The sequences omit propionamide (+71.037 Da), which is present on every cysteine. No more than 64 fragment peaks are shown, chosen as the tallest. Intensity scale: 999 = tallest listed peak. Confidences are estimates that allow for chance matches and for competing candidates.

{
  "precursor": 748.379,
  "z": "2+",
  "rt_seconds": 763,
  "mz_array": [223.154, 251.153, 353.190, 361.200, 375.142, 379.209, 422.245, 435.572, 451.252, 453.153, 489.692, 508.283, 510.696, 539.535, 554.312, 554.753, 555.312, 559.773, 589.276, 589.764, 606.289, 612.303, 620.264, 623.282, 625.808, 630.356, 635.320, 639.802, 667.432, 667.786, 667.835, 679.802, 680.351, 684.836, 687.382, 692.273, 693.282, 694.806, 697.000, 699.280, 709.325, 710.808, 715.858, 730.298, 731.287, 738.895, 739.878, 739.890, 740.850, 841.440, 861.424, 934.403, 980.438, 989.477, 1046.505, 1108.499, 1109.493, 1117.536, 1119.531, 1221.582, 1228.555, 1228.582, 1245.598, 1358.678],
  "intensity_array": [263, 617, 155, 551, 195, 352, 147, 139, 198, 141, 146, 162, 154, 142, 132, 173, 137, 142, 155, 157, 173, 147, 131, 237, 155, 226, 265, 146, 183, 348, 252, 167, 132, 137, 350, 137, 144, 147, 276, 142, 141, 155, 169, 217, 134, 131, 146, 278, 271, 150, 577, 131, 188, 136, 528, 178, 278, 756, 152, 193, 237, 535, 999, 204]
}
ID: HIQAGQCGNQIGAK (prob. 0.50); HLQAGQCGNQIGAK (prob. 0.50)
The sequence fits with Ile and with Leu.
Measured neutral mass: 1494.743 Da
Ions assigned (first sequence): 223.154 is a2; 251.153 is b2; 361.200 is b3-H2O; 379.209 is b3; 554.753 is b10++; 630.356 is y6; 635.320 is b6; 639.802 is b12++; 687.382 is y7; 861.424 is y8; 980.438 is b9; 989.477 is y9; 1046.505 is y10; 1108.499 is b10; 1117.536 is y11; 1221.582 is b11; 1228.582 is y12-NH3; 1245.598 is y12; 1358.678 is y13

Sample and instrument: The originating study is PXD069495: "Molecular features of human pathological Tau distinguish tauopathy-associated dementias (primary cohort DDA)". Material from Homo sapiens was analysed. Recorded for this sample: material: cerebral cortex; clinical group: chronic traumatic encephalopathy; extract: sarkosyl-insoluble fraction. Digestion: trypsin. Instrument of acquisition: timsTOF Pro.